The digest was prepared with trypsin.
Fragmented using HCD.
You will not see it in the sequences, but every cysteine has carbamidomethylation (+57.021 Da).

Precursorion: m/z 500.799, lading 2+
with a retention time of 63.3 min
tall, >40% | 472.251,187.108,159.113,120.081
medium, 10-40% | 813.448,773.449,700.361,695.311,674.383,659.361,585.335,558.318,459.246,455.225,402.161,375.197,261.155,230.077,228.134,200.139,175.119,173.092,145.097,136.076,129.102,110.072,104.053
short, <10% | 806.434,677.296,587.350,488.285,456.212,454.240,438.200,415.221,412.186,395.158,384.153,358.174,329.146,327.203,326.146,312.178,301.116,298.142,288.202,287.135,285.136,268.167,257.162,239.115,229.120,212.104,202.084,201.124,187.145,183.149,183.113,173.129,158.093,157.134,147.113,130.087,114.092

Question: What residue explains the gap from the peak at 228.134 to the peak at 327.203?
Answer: The gap amounts to 99.069; the matching residue is valine (V) at residue mass 99.068.

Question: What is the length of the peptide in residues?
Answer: Length: 9 residues.

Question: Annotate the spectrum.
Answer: y1-H2O = 129.102, y1-NH3 = 130.087, y1 = 147.113, a2 = 200.139, b2 = 228.134, y2 = 261.155, b3 = 327.203, y3-NH3 = 358.174, y3 = 375.197, y4 = 488.285, y5 = 587.350, y6 = 674.383, y7 = 773.449

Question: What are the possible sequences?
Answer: NLVSVINNK
P(correct): 0.90
Other possibilities: n/a